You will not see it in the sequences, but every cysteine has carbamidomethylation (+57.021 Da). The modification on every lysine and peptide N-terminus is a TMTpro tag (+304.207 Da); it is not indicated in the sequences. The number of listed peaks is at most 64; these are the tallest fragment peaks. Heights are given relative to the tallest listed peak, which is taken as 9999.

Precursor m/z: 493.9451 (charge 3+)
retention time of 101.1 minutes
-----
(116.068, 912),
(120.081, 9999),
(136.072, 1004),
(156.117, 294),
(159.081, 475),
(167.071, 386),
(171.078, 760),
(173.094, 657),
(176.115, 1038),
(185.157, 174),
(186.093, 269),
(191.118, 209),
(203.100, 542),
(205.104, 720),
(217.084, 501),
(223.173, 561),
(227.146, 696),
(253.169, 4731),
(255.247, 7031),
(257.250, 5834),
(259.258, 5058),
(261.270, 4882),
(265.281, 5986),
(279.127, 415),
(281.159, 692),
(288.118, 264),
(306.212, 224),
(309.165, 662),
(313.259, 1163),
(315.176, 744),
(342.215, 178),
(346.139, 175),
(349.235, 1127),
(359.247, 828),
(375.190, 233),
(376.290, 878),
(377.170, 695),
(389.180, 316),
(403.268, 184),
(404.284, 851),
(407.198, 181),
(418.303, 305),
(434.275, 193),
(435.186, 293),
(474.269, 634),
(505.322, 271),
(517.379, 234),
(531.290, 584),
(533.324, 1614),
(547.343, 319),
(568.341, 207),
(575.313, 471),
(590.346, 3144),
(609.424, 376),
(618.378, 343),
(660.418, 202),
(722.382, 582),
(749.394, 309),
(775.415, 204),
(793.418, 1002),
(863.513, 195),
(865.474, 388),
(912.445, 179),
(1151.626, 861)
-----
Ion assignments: 474.269 is y4, 575.313 is y5 +T, 722.382 is y6 +F, 793.418 is y7 +A, 404.284 is b1 +V, 533.324 is b2 +E, 590.346 is b3 +G, 342.215 is y3-NH3, 775.415 is y7-H2O, 376.290 is a1, 288.118 is int(TDA), 435.186 is int(AFTD), 120.081 is imm(F)
Possible peptides:
1. VEGPAFTDAIR	very high, 99%
Mods: only the fixed ones
Matched intensity: 27%
Observed mass: 1478.813 Da

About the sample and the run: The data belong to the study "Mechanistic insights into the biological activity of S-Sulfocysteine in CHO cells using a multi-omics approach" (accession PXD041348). The analysed material came from Cricetulus griseus. Sample details: run type: fraction series; strain: CHO-K1 GS; material: cells; extract: tryptic peptides, high pH reversed-phase fraction; fraction: fraction 2. enzyme=trypsin. For these measurements the instrument was timsTOF Pro.